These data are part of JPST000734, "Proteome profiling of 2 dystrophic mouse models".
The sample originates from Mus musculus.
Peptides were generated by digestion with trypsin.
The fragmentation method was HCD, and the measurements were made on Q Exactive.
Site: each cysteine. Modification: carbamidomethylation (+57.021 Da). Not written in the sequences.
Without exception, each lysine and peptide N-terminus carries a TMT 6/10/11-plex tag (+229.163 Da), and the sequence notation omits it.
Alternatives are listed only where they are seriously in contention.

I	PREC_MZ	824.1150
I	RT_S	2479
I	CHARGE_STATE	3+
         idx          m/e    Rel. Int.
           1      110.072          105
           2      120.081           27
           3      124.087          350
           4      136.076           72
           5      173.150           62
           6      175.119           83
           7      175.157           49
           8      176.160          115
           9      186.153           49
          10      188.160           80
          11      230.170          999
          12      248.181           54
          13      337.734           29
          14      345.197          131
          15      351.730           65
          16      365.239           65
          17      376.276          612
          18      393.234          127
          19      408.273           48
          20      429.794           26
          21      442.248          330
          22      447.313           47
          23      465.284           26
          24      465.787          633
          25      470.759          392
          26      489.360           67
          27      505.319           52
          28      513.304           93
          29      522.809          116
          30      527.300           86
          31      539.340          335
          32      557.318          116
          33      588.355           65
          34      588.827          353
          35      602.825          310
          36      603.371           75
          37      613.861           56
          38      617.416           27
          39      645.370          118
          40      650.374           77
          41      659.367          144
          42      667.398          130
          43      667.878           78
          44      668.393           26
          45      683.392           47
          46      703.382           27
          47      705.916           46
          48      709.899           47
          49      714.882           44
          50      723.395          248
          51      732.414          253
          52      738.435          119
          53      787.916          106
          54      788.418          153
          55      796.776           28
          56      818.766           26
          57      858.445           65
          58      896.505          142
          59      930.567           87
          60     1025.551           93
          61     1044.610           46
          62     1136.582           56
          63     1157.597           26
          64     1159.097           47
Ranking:
* DKLDNCLQEASAQYK - 0.99
Modified residues: only the fixed ones
Formula: C98[13C]12H179N24[15N]3O34S
Matched intensity: 56%
Bonds covered: 13 of 14
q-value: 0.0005
Order taken from the database: A10-S11
Peak identities: y1 376.276 | y2 539.340 | y3 667.398 | y4 738.435 | y6 896.505 | y7 1025.551 | b1 345.197 | b2^2 351.730 | b3^2 408.273 | b4 930.567 | b4^2 465.787 | b5 1044.610 | b5^2 522.809 | b6^2 602.825 | b7^2 659.367 | b8^2 723.395 | b9^2 787.916 | y3-17 650.374 | y8-17 1136.582 | b8-17^2 714.882 | b11-17^2 858.445 | imm. Y 136.076 | whole tag 230.170 | b9^2 13C 788.418